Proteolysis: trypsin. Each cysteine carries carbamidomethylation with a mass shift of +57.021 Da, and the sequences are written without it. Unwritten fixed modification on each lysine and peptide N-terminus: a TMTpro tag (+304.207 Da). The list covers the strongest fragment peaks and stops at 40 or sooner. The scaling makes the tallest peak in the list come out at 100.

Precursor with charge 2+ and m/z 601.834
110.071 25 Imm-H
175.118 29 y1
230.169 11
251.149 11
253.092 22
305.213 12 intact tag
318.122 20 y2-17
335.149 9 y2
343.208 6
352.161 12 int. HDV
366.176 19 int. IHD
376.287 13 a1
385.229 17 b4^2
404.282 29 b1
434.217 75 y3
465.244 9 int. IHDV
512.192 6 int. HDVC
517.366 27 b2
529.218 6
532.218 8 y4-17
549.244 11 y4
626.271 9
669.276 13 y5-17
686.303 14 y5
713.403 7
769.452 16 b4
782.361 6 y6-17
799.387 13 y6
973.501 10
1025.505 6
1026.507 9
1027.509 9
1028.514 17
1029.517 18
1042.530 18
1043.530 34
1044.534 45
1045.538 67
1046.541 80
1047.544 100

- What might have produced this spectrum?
  1. VIHDVCR 99%

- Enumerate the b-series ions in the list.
  b1, b2 and b4.

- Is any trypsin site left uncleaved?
  Count: 0.

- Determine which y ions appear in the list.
  y1, y2, y3, y4, y5 and y6.

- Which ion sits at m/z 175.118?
  The peak at m/z 175.118 is y1: the last residue (R), charge 1+.